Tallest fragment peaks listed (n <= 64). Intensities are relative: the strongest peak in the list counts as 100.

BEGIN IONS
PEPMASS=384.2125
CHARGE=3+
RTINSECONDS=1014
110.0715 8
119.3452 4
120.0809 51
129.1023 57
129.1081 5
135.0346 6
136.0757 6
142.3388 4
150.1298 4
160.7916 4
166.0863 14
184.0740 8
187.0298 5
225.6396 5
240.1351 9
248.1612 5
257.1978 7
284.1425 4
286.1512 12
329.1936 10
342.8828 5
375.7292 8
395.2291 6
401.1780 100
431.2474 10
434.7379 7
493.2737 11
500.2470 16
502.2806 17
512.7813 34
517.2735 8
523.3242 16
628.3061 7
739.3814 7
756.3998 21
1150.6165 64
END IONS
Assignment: REDVQKKTF
Confidence: high
Alternatives: nothing close
Modified residues: none; Elemental formula: C50H83N15O16; Monoisotopic mass: 1149.6142 Da; Matched intensity: 59%; Bond coverage: 6 of 8; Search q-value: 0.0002; Residues whose order the peaks leave open: R1-E2, K7-T8
Fragment ions:
imm(F) 120.0809
y1 166.0863
internal KK 257.1978
b2 286.1512
y6++ 375.7292
y3 395.2291
b3 401.1780
b8++ 493.2737
b4 500.2470
y4 523.3242
b5 628.3061
b6 756.3998
precursor 1150.6165

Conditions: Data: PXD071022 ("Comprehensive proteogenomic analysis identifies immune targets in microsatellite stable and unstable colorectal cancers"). The sample was taken from Homo sapiens. Recorded for this sample: material: primary tumor tissue (colon); clinical group: colorectal signet ring cell carcinoma; extract: HLA class I peptides (W6/32 immunoprecipitation). Digestion enzyme: none used. Measured on Orbitrap Ascend.